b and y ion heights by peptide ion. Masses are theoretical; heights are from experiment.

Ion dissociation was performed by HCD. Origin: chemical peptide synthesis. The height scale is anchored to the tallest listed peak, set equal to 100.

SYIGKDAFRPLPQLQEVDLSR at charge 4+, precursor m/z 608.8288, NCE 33
175.119	34 <y1>
251.103	34 <b2>
262.151	11 <y2>
364.187	8 <b3>
375.235	36 <y3>
421.208	10 <b4>
480.261	11 <y8(2+)>
490.262	66 <y4>
519.772	10 <b9(2+)>
549.303	14 <b5>
568.298	7 <b10(2+)>
572.314	13 <b15(3+)>
589.330	65 <y5>
624.840	98 <b11(2+)>
648.351	13 <b17(3+)>
718.373	81 <y6>
737.396	100 <b13(2+)>
753.399	21 <b20(3+)>
793.938	34 <b14(2+)>
846.432	27 <y7>
857.967	15 <b15(2+)>
959.516	16 <y8>
1006.550	18 <y17(2+)>

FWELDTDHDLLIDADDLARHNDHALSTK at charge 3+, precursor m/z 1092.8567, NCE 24
334.155	60 <b2>
335.193	39 <y3>
448.277	19 <y4>
463.198	73 <b3>
656.373	100 <y6>
681.865	46 <y12(2+)>
691.309	22 <b5>
739.379	37 <y13(2+)>
832.411	34 <y15(2+)>
1185.594	72 <y21(2+)>
1311.099	74 <b22(2+)>
1351.144	72 <y24(2+)>
1407.686	30 <y25(2+)>
1472.208	46 <y26(2+)>

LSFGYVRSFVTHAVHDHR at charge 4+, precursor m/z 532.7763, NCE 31
175.119	16 <y1>
201.123	20 <b2>
282.635	5 <y4(2+)>
312.178	100 <y2>
332.170	2 <y5(2+)>
367.688	6 <y6(2+)>
427.205	6 <y3>
436.218	11 <y7(2+)>
486.742	5 <y8(2+)>
487.920	1 <y12(3+)>
520.943	4 <y13(3+)>
536.276	1 <y9(2+)>
564.264	21 <y4>
575.297	5 <y14(3+)>
594.305	27 <y15(3+)>
606.309	1 <b16(3+)>
609.810	2 <y10(2+)>
643.327	59 <y16(3+)>
653.326	2 <y11(2+)>
663.332	25 <y5>
667.345	4 <b6>
672.338	66 <y17(3+)>
734.369	24 <y6>
780.911	3 <y13(2+)>
871.428	5 <y7>
890.953	6 <y15(2+)>
910.478	3 <b8>
972.476	2 <y8>
1057.547	7 <b9>

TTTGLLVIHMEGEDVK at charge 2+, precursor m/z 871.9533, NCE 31
147.113	41 <y1>
203.103	13 <b2>
246.181	47 <y2>
361.172	9 <b4>
361.208	8 <y3>
474.256	30 <b5>
547.272	11 <y5>
587.340	10 <b6>
676.315	11 <y6>
770.906	13 <y14(2+)>
807.355	37 <y7>
944.414	97 <y8>
1057.498	100 <y9>
1156.567	56 <y10>
1196.634	9 <b11>
1269.651	42 <y11>
1439.756	11 <y13>
1497.725	12 <b14>

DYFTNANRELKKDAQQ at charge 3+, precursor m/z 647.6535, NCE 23
147.076	38 <y1>
275.135	2 <y2>
279.098	41 <b2>
346.172	1 <y3>
359.198	1 <y6(2+)>
415.740	9 <y7(2+)>
426.166	9 <b3>
461.199	1 <y4>
527.214	4 <b4>
556.244	3 <b9(2+)>
558.312	2 <y9(2+)>
589.294	3 <y5>
615.333	7 <y10(2+)>
650.852	10 <y11(2+)>
707.873	24 <y12(2+)>
712.294	1 <b6>
717.389	5 <y6>
740.881	3 <b12(2+)>
758.397	65 <y13(2+)>
798.394	3 <b13(2+)>
830.473	1 <y7>
831.932	100 <y14(2+)>
833.913	7 <b14(2+)>
897.942	50 <b15(2+)>
913.463	2 <y15(2+)>
1111.480	2 <b9>
1224.564	2 <b10>

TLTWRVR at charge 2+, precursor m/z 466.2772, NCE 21
175.119	90 <y1>
215.139	99 <b2>
274.187	19 <y2>
316.187	26 <b3>
359.211	61 <y5(2+)>
415.753	32 <y6(2+)>
616.368	23 <y4>
717.415	100 <y5>
757.436	63 <b6>

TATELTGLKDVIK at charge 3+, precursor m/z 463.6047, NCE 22
147.113	2 <y1>
173.092	18 <b2>
260.197	1 <y2>
274.140	1 <b3>
301.697	1 <y5(2+)>
358.239	1 <y6(2+)>
359.265	1 <y3>
386.750	1 <y7(2+)>
403.182	1 <b4>
474.292	1 <y4>
493.816	5 <y9(2+)>
515.774	1 <b10(2+)>
516.266	1 <b5>
558.337	7 <y10(2+)>
565.309	1 <b11(2+)>
608.861	100 <y11(2+)>
621.851	1 <b12(2+)>
644.380	16 <y12(2+)>
772.493	1 <y7>
873.540	1 <y8>
986.624	1 <y9>
1030.542	1 <b10>
1129.610	1 <b11>

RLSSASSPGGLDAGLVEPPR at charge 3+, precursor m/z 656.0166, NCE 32
175.119	12 <y1>
299.171	5 <y5(2+)>
369.224	100 <y3>
450.730	9 <b10(2+)>
498.267	42 <y4>
507.272	9 <b11(2+)>
515.294	10 <b5>
564.786	10 <b12(2+)>
597.336	80 <y5>
600.304	16 <b13(2+)>
602.326	18 <b6>
628.815	26 <b14(2+)>
639.346	10 <y13(2+)>
689.358	73 <b7>
710.420	20 <y6>
767.441	70 <y7>
838.478	24 <y8>
843.432	10 <b9>
900.453	45 <b10>
953.505	41 <y9>
1013.537	11 <b11>
1180.632	5 <y12>
1256.623	23 <b14>
1369.707	6 <b15>

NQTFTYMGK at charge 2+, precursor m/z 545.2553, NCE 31
147.113	38 <y1>
204.134	39 <y2>
243.109	38 <b2>
335.175	41 <y3>
498.238	42 <y4>
599.286	45 <y5>
746.354	53 <y6>
847.402	100 <y7>
975.460	17 <y8>

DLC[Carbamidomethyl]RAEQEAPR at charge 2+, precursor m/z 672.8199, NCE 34
175.119	19 <y1>
229.118	5 <b2>
272.172	14 <y2>
343.209	34 <y3>
373.169	1 <b6(2+)>
389.149	4 <b3>
437.198	3 <b7(2+)>
472.251	5 <y4>
478.749	4 <y8(2+)>
501.719	2 <b8(2+)>
545.250	6 <b4>
558.764	6 <y9(2+)>
600.310	15 <y5>
615.306	100 <y10(2+)>
616.287	2 <b5>
729.353	8 <y6>
745.330	10 <b6>
800.390	19 <y7>
873.388	5 <b7>
1002.431	21 <b8>
1073.468	14 <b9>
1170.521	2 <b10>

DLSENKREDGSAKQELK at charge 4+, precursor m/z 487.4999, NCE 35
147.113	14 <y1>
229.118	10 <b2>
259.153	1 <y4(2+)>
260.197	11 <y2>
316.150	1 <b3>
323.200	1 <y5(2+)>
358.719	1 <y6(2+)>
389.239	2 <y3>
402.235	1 <y7(2+)>
420.890	1 <y11(3+)>
430.745	5 <y8(2+)>
463.588	1 <y12(3+)>
486.741	1 <b8(2+)>
488.259	5 <y9(2+)>
501.602	6 <y13(3+)>
517.298	4 <y4>
520.253	1 <b14(3+)>
544.254	2 <b9(2+)>
544.616	6 <y14(3+)>
552.780	1 <y10(2+)>
563.268	2 <b15(3+)>
573.627	100 <y15(3+)>
600.962	2 <b16(3+)>
611.322	6 <y16(3+)>
616.281	1 <b11(2+)>
630.831	1 <y11(2+)>
645.393	1 <y5>
651.800	2 <b12(2+)>
694.878	1 <y12(2+)>
715.847	2 <b13(2+)>
751.900	4 <y13(2+)>
816.421	1 <y14(2+)>
860.484	2 <y8>